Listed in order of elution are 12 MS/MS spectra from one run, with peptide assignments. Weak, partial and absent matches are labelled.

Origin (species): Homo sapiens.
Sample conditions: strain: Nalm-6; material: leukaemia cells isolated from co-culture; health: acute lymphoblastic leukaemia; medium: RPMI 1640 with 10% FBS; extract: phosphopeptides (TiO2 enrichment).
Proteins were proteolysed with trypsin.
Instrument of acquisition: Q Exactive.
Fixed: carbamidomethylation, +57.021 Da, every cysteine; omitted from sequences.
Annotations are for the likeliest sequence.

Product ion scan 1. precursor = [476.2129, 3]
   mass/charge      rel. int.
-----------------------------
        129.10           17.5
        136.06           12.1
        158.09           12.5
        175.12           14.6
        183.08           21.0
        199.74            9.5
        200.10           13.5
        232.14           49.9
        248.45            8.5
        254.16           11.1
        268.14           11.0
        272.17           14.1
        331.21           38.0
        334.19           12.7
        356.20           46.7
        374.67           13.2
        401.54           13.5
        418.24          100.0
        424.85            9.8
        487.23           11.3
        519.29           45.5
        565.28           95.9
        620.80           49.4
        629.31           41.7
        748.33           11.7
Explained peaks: 175.12: y1 +R; 232.14: y2 +G; 331.21: y3 +V; 418.24: y4 +S; 519.29: y5 +T; 200.10: b2 +AQ; 356.20: b3 +R; 158.09: y1-17; 748.33: y7-98; 374.67: y7-98(2+); 487.23: y9-98(2+); 565.28: y10-98(2+); 629.31: y11-98(2+); 183.08: b2-17; 254.16: RP internal
Best hit: AQRPQS(+79.97)CTSVGR
Certainty: 99%
Other candidates: none found
Monoisotopic mass: 1425.6184 Da
From protein: G2 and S phase-expressed protein 1 (GTSE1, Q9NYZ3)

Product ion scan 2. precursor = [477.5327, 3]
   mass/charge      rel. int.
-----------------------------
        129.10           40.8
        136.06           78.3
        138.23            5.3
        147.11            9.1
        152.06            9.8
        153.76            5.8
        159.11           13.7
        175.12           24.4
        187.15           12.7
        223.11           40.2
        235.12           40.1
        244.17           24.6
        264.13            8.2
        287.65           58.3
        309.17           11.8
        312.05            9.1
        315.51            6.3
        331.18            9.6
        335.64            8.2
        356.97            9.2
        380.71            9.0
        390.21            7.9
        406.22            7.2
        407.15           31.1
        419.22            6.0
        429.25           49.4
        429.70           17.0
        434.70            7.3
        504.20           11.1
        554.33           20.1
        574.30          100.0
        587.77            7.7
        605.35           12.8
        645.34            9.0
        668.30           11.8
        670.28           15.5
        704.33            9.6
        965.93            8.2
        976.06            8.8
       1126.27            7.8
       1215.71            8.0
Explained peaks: no ion series assigned
Best hit: unassigned

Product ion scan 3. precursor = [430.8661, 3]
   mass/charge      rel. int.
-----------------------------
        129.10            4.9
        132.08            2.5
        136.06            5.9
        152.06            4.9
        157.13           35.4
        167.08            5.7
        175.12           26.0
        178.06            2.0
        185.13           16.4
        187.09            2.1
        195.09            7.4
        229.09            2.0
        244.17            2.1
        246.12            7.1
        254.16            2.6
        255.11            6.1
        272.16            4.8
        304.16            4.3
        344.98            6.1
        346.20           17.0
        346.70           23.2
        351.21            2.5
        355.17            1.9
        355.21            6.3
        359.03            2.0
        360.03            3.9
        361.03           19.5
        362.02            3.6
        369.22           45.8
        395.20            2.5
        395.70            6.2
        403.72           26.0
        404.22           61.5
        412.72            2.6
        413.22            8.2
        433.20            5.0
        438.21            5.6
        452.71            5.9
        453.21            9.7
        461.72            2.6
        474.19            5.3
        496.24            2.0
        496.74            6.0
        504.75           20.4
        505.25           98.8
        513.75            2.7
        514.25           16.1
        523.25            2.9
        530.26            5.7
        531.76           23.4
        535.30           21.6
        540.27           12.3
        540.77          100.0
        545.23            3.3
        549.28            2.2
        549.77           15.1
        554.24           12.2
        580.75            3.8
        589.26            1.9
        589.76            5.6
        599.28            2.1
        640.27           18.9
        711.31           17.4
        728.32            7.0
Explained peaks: 175.12: y1 +R; 369.22: y3 +PP; 452.71: y7(2+); 589.26: y10(2+) +ASD; 185.13: b2 +LA; 272.16: b3 +S; 254.16: y2-18; 351.21: y3-18; 535.30: y5-98; 346.20: y6-98(2+); 403.72: y7-98(2+); 504.75: y9-98(2+); 540.27: y10-98(2+); 157.13: a2; 244.17: a3; 474.19: SDDR internal
Best hit: LASDDRPS(+79.97)PPR
Certainty: 99%
Other candidates: none found
Monoisotopic mass: 1289.5765 Da
From protein: RNA-binding protein 10 (RBM10, P98175)

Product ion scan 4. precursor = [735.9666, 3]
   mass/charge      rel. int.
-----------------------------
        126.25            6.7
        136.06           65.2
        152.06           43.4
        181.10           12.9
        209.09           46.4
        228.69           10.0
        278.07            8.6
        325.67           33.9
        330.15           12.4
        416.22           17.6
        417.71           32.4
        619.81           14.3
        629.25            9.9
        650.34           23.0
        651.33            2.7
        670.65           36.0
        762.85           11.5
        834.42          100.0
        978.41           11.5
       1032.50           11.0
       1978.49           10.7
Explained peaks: 416.22: y4; 650.34: y6 +PH; 325.67: y6(2+); 834.42: y8 +PS; 417.71: y8(2+); 209.09: b2 +(-17.03)-QP; 619.81: y12-98(2+); 181.10: a2
Best hit: (-17.03)-QPPYS(+79.97)PHHS(+79.97)PTPSPHGSPR
Certainty: 45%
Other candidates: (-17.03)-QPPYS(+79.97)PHHSPT(+79.97)PSPHGSPR (30%)
The peaks do not settle the modification site.

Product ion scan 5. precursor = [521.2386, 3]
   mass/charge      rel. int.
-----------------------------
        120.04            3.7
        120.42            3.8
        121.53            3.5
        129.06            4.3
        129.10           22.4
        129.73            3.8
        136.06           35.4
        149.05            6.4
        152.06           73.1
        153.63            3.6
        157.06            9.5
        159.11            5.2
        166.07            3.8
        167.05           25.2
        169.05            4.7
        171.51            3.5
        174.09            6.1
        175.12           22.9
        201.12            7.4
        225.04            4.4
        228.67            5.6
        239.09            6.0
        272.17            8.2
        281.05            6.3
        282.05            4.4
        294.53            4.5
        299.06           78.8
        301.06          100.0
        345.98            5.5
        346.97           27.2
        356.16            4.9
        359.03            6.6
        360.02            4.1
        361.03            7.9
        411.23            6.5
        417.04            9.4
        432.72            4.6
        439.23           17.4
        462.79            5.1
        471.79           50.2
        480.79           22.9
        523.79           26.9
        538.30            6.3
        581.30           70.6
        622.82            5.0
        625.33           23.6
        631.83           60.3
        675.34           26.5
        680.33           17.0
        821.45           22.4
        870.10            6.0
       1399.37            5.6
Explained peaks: 175.12: y1 +R; 439.23: y3 +TY; 538.30: y4 +V; 625.33: y5 +S; 821.45: y7 +PV; 411.23: y7(2+); 523.79: y9-98(2+); 581.30: y10-98(2+); 631.83: y11-98(2+); 675.34: y12-98(2+); 174.09: a2
Best hit: NSTDS(+79.97)RPVSVTYR
Certainty: 99%
Other candidates: none found
Monoisotopic mass: 1560.6934 Da
From protein: WD repeat-containing protein 20 (WDR20, Q8TBZ3)

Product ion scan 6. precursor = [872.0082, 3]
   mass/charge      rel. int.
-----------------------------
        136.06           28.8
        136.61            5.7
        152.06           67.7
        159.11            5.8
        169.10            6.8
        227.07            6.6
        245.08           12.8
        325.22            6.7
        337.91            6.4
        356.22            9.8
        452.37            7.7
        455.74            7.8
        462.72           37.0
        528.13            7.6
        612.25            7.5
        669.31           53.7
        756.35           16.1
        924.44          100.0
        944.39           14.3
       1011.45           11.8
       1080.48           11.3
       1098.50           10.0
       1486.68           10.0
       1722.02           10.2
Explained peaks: 669.31: y5; 756.35: y6 +S; 924.44: y8 +PA; 462.72: y8(2+); 1011.45: y9 +S; 1098.50: y10 +S; 1080.48: y10-18; 169.10: b2-18; 944.39: b10-98; 159.11: a2; 227.07: ED-18 internal; 245.08: ED internal
Best hit: VSTGDTS(+79.97)PCGTEEDSSPASPMHER
Certainty: 40%
Other candidates: VS(+79.97)TGDTSPCGTEEDSSPASPMHER (20%); VSTGDTSPCGTEEDSS(+79.97)PASPMHER (10%); VSTGDT(+79.97)SPCGTEEDSSPASPMHER (5%)
The peaks do not settle the modification site.

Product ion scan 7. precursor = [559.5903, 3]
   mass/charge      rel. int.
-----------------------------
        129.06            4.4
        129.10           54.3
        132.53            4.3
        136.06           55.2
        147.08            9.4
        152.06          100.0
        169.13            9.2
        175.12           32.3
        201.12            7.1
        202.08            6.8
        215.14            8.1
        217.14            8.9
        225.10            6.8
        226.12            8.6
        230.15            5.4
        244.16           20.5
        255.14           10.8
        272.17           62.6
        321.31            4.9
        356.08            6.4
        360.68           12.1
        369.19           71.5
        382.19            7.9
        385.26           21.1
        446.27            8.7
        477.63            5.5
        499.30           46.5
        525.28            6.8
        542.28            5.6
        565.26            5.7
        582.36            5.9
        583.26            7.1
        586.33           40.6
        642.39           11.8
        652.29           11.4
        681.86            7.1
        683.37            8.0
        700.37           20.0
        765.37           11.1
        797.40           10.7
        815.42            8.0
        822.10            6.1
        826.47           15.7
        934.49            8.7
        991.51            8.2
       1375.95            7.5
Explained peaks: 175.12: y1 +R; 272.17: y2 +P; 385.26: y3 +I; 499.30: y4 +N; 586.33: y5 +S; 700.37: y6 +N; 382.19: b3 +LMH; 583.26: b5 +SN; 255.14: y2-17; 797.40: y7-17; 565.26: b5-18; 652.29: b6-98; 765.37: b7-98; 217.14: a2
Best hit: LMHSNS(+79.97)LNNSNIPR
Certainty: 90%
Other candidates: LMHS(+79.97)NSLNNSNIPR (10%)
The peaks do not settle the modification site.
Monoisotopic mass: 1675.7502 Da
From protein: 3',5'-cyclic-AMP phosphodiesterase 4A (PDE4A, P27815)

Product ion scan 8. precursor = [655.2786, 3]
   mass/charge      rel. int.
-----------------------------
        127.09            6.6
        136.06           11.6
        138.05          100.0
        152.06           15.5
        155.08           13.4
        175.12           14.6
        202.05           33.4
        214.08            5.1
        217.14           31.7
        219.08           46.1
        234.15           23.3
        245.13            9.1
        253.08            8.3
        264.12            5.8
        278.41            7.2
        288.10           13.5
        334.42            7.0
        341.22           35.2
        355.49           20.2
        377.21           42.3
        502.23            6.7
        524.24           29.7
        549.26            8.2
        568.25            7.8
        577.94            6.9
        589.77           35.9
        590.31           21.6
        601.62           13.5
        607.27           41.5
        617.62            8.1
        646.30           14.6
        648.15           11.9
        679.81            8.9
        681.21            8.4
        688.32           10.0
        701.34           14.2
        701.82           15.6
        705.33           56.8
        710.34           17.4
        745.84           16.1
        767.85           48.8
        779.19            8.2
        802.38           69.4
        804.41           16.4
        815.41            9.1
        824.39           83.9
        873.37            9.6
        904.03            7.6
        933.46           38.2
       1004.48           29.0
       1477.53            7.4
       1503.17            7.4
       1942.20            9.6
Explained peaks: 175.12: y1 +R; 377.21: y3 +TT; 549.26: y5 +GD; 873.37: y15(2+); 219.08: b2 +AM(+15.99); 802.38: y7-18; 524.24: y10-98(2+); 589.77: y11-98(2+); 646.30: y12-98(2+); 710.34: y13-98(2+); 767.85: y14-98(2+); 824.39: y15-98(2+); 155.08: b2-64
Best hit: AM(+15.99)LDQLMGTS(+79.97)RDGDTTR
Certainty: 65%
Other candidates: AM(+15.99)LDQLMGT(+79.97)SRDGDTTR (30%)
The peaks do not settle the modification site.
From protein: Putative RNA-binding protein Luc7-like 2 (LUC7L2, Q9Y383)

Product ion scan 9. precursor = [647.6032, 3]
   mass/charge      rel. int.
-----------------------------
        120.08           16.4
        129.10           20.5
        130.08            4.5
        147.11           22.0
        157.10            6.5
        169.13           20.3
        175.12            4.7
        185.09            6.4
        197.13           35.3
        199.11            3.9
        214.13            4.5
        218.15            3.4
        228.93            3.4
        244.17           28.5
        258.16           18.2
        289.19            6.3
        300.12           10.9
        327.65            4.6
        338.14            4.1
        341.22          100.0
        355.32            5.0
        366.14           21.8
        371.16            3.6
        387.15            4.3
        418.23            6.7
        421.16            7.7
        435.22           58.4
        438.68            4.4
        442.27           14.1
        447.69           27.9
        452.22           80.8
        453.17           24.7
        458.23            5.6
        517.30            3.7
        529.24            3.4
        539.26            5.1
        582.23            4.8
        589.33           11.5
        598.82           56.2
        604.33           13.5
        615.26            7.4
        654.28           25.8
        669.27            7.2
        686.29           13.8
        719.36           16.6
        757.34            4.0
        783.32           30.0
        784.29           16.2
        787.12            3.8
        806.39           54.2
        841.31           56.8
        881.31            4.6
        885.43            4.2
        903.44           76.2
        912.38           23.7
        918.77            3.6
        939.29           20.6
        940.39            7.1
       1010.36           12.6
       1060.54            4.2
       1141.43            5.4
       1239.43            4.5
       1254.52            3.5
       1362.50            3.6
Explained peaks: 147.11: y1 +K; 218.15: y2 +A; 289.19: y3 +A; 418.23: y4 +E; 517.30: y5 +V; 604.33: y6 +S; 719.36: y7 +D; 806.39: y8 +S; 903.44: y9 +P; 452.22: y9(2+); 366.14: b3 +(+42.01)-ADH; 453.17: b4 +S; 939.29: b8; 129.10: y1-18; 130.08: y1-17; 885.43: y9-18; 582.23: b5-18; 784.29: b7-98; 841.31: b8-98; 421.16: b8-98(2+); 338.14: a3; 157.10: GV internal; 169.13: VP-28 internal; 185.09: PS internal; 197.13: VP internal; 300.12: PSD internal; 387.15: PSDS internal; 615.26: PSDSVE internal; 120.08: imm F
Best hit: (+42.01)-ADHSFS(+79.97)DGVPSDSVEAAK
Certainty: 95%
Other candidates: none found
Monoisotopic mass: 1939.7837 Da
From protein: Nucleosome assembly protein 1-like 4 (NAP1L4, Q99733)

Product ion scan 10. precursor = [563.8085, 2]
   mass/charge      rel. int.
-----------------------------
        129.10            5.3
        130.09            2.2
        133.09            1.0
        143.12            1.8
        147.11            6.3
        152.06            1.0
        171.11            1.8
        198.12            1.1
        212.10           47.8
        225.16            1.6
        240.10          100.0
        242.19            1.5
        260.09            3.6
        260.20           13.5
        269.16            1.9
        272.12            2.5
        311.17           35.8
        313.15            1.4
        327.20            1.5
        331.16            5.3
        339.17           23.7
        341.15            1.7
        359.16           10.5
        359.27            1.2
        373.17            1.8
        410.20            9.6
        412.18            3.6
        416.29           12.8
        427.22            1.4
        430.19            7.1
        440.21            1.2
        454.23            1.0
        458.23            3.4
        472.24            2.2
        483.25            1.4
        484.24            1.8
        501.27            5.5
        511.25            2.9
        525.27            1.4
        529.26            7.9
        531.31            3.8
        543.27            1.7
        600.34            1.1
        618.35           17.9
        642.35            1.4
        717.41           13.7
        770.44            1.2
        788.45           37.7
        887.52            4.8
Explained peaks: no ion series assigned
Best hit: none found

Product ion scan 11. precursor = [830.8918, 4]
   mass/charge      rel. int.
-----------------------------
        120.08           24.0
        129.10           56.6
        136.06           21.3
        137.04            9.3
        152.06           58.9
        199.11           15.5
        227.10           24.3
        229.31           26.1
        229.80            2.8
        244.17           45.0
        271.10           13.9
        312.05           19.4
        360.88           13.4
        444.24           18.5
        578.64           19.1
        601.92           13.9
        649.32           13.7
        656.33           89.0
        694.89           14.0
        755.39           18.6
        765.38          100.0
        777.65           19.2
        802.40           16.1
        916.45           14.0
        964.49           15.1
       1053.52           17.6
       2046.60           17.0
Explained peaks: 244.17: y2 +PK; 444.24: y4 +EA; 656.33: y6 +PD; 755.39: y7 +V; 227.10: b2 +PE; 1053.52: b9; 129.10: y1-18; 199.11: a2
Best hit: PEEMDKPLIS(+79.97)LHLVDS(+79.97)DSSLAKVPDEAPK
Certainty: 10%
Other candidates: PEEMDKPLIS(+79.97)LHLVDSDS(+79.97)SLAKVPDEAPK (10%); PEEMDKPLIS(+79.97)LHLVDSDSS(+79.97)LAKVPDEAPK (10%); PEEMDKPLISLHLVDS(+79.97)DS(+79.97)SLAKVPDEAPK (10%)
The peaks do not settle the modification site.

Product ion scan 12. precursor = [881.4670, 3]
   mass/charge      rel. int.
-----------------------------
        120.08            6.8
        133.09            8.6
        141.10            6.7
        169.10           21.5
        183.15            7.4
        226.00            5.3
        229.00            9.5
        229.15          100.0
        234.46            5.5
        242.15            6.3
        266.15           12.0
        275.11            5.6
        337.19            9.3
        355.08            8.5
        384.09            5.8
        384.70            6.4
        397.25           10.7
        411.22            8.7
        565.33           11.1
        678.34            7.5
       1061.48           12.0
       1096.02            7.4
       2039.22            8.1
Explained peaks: 229.15: y2 +PL; 397.25: y4 +PA; 565.33: y6 +PA; 1061.48: b10; 141.10: PA-28 internal; 169.10: PA internal; 266.15: PAP internal; 337.19: PAPA internal; 411.22: PALE internal
Best hit: KPS(+79.97)PAQAAETPALELPLPSVPAPAPL
Certainty: 25%
Other candidates: KPSPAQAAET(+79.97)PALELPLPSVPAPAPL (20%); KPSPAQAAETPALELPLPS(+79.97)VPAPAPL (10%)
The peaks do not settle the modification site.